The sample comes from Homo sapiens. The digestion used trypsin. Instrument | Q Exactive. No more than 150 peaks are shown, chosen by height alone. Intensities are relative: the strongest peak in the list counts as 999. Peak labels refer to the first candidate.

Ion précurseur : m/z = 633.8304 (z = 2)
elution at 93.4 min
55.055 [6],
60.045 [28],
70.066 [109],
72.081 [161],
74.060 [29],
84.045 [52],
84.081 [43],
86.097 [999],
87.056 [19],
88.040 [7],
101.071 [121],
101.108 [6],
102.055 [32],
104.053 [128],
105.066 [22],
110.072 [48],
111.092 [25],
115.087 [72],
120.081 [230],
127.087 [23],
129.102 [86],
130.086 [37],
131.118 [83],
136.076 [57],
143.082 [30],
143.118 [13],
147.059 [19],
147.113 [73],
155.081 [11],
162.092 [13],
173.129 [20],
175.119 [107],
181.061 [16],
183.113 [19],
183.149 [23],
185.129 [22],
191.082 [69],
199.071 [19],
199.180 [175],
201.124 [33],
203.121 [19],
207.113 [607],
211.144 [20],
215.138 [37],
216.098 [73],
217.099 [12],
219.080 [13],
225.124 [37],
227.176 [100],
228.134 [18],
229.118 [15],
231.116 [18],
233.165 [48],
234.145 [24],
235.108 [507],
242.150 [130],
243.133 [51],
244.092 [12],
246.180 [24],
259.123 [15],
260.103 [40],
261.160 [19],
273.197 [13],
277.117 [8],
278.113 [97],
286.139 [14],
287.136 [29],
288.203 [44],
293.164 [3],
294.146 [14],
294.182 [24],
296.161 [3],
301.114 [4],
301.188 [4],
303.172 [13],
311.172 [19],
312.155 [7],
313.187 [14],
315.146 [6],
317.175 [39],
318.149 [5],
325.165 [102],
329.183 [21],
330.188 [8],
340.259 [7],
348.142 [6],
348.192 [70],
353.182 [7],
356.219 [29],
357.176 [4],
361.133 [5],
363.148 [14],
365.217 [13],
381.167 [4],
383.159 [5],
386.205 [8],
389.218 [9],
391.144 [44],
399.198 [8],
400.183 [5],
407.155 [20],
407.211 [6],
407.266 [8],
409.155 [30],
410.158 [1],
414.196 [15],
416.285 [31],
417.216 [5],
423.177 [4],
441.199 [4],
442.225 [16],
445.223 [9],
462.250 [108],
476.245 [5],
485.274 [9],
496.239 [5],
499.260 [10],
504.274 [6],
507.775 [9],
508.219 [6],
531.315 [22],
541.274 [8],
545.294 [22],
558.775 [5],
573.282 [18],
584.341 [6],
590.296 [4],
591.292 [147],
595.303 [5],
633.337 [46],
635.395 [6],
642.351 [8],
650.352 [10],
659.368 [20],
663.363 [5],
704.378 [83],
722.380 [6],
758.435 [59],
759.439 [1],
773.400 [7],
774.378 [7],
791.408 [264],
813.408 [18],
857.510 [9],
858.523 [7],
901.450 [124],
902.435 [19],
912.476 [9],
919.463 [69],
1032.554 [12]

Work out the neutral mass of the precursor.
(m/z − 1.00728) × 2 = 1265.646 Da.

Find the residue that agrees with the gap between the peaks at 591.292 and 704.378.
For a gap of 113.086, the match is leucine or isoleucine (L/I), with residue mass 113.084.

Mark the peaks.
[(175.119, "y1"), (288.203, "y2"), (462.250, "y3"), (591.292, "y4"), (704.378, "y5"), (791.408, "y6"), (919.463, "y7"), (1032.554, "y8"), (235.108, "b2"), (348.192, "b3"), (445.223, "y3-NH3"), (573.282, "y4-H2O"), (773.400, "y6-H2O"), (774.378, "y6-NH3"), (901.450, "y7-H2O"), (902.435, "y7-NH3"), (507.775, "y8-H2O++"), (60.045, "a1"), (207.113, "a2"), (173.129, "int(SL-CO)"), (183.113, "int(SL-H2O)"), (201.124, "int(SL)"), (215.138, "int(LE-CO)"), (216.098, "int(QS)"), (225.124, "int(LE-H2O)"), (233.165, "int(FL-CO)"), (242.150, "int(LQ)"), (243.133, "int(LE)"), (261.160, "int(FL)"), (311.172, "int(LQS-H2O)"), (329.183, "int(LQS)"), (389.218, "int(FLQ)"), (84.045, "Imm-E-H2O"), (86.097, "Imm-L/I"), (101.071, "Imm-Q"), (102.055, "Imm-E"), (120.081, "Imm-F"), (217.099, "int(QS) 13C"), (330.188, "int(LQS) 13C")]

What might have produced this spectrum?
SFLQSLEC(+71.04)LR
Probability correct: 99%

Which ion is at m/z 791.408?
The signal at m/z 791.408 is annotated y6: the last 6 residues (SLECLR), charge 1+.

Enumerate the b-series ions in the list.
b2 and b3.

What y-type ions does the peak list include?
y1, y2, y3, y4, y5, y6, y7 and y8.

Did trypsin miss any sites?
There are none.